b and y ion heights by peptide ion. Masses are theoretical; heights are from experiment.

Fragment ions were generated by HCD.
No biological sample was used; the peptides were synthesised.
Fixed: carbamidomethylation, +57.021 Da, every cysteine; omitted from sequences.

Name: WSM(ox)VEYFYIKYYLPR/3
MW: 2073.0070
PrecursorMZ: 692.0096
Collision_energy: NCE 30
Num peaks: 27
175.1190 12 y1
272.1717 28 y2
274.1186 19 b2
385.2558 20 y3
420.2423 26 y6++
421.1540 13 b3
476.7844 11 y7++
520.2224 5 b4
548.3191 43 y4
558.3160 20 y8++
631.8502 26 y9++
711.3824 100 y5
713.3819 56 y10++
777.9032 76 y11++
812.3284 3 b6
827.4374 74 y12++
839.4774 62 y6
900.9551 58 y13++
944.4711 89 y14++
952.5615 25 y7
959.3968 6 b7
1115.6248 23 y8
1122.4601 3 b8
1262.6932 15 y9
1425.7566 13 y10
1554.7991 5 y11
1653.8676 2 y12

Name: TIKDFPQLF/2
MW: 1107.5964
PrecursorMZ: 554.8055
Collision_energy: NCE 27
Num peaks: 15
166.0863 37 y1
215.1390 18 b2
279.1703 44 y2
343.2340 1 b3
351.6947 10 b6++
415.7240 44 b7++
458.2609 12 b4
472.2660 13 b8++
504.2816 17 y4
605.3293 29 b5
651.3501 2 y5
702.3821 8 b6
830.4407 100 b7
894.4720 35 y7
943.5247 16 b8

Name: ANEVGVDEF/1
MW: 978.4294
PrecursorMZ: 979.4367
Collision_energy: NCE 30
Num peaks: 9
186.0873 34 b2
295.1288 5 y2
315.1299 100 b3
410.1558 9 y3
414.1983 16 b4
471.2198 27 b5
570.2882 10 b6
665.3141 7 y6
814.3577 8 b8

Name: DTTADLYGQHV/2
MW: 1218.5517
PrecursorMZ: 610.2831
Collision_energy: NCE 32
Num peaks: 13
118.0863 4 y1
217.0819 31 b2
255.1452 100 y2
318.1296 7 b3
383.2037 9 y3
389.1667 7 b4
440.2252 60 y4
504.1936 7 b5
603.2885 70 y5
716.3726 37 y6
831.3995 74 y7
902.4366 47 y8
1003.4843 27 y9

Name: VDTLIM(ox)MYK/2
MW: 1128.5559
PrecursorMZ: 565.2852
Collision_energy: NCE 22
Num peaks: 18
147.1128 14 y1
215.1026 71 b2
310.1761 10 y2
316.1503 30 b3
407.7137 2 y6++
429.2344 14 b4
441.2166 10 y3
458.2375 33 y7++
515.7510 3 y8++
542.3184 7 b5
588.2520 35 y4
689.3538 3 b6
701.3361 84 y5
814.4202 34 y6
820.3943 3 b7
915.4678 100 y7
983.4576 5 b8
1030.4948 43 y8

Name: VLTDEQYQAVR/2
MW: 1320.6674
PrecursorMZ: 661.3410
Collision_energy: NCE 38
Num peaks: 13
175.1190 37 y1
213.1598 41 b2
274.1874 11 y2
314.2074 4 b3
345.2245 24 y3
429.2344 1 b4
473.2831 27 y4
636.3464 48 y5
764.4050 41 y6
893.4476 57 y7
1008.4745 46 y8
1109.5222 100 y9
1222.6062 8 y10